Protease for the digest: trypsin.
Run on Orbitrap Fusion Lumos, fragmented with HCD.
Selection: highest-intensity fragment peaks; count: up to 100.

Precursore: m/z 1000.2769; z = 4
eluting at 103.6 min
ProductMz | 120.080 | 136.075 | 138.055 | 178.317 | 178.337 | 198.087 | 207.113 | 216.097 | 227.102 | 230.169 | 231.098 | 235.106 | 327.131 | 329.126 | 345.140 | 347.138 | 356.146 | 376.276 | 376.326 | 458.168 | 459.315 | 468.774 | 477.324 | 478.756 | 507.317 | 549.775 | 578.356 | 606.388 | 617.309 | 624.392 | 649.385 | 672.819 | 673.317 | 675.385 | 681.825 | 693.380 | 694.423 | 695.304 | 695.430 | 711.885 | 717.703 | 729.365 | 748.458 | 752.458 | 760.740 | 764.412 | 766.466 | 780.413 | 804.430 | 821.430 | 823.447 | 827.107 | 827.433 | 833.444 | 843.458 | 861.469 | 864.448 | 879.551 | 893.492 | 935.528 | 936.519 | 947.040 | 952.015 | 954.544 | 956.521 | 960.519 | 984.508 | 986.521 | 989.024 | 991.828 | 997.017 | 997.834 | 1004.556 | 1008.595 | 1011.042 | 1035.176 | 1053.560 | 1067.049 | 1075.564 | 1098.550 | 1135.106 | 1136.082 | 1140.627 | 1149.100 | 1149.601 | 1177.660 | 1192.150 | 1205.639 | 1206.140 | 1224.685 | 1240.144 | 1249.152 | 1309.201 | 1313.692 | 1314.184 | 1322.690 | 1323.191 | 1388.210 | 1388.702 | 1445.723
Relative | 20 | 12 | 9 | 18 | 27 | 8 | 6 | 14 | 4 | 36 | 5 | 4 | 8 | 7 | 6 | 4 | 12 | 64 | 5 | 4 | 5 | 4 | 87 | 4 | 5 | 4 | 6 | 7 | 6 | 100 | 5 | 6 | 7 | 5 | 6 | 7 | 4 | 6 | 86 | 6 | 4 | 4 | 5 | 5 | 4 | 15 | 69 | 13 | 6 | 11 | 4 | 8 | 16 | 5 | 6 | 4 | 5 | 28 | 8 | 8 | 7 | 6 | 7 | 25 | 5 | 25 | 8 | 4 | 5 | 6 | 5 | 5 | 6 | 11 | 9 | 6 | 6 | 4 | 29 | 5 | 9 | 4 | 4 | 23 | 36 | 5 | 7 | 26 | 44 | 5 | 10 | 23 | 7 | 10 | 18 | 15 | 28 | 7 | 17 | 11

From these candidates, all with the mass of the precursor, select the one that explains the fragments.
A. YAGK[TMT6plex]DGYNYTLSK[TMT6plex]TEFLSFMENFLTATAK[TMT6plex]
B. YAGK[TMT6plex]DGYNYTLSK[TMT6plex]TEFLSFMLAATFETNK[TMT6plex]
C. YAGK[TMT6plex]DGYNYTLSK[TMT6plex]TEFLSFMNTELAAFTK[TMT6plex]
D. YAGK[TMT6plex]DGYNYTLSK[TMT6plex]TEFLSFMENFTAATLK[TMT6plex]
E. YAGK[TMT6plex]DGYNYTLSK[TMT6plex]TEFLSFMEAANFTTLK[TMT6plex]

C

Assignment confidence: 0.99
Annotation: 120.080 Imm-F, 136.075 Imm-Y, 198.087 int. NT-H2O, 207.113 a2, 216.097 int. NT, 230.169 whole tag, 231.098 int. TE, 235.106 b2, 327.131 int. NTE-H2O, 329.126 int. MNT-H2O, 345.140 int. NTE, 347.138 int. MNT, 376.276 y1, 459.315 y2-H2O, 477.324 y2, 549.775 b8 2+, 606.388 y3-H2O, 624.392 y3, 649.385 b4, 672.819 b10-H2O 2+, 673.317 b10-NH3 2+, 675.385 int. SK[TMT6plex]TE, 681.825 b10 2+, 693.380 int. K[TMT6plex]DGY, 695.430 y4, 729.365 b11-H2O 2+, 748.458 y5-H2O, 764.412 b5, 766.466 y5, 821.430 b6, 879.551 y6, 960.519 b13 2+, 984.508 b7, 1008.595 y7, 1011.042 b14 2+, 1067.049 b15-NH3 2+, 1075.564 b15 2+, 1098.550 b8, 1149.100 b16 2+, 1149.601 b16 2+ isotope, 1205.639 b17 2+, 1206.140 b17 2+ isotope, 1240.144 b18-H2O 2+, 1249.152 b18 2+, 1313.692 b19-H2O 2+, 1314.184 b19-NH3 2+, 1322.690 b19 2+, 1323.191 b19 2+ isotope, 1388.210 b20 2+, 1388.702 b20 2+ isotope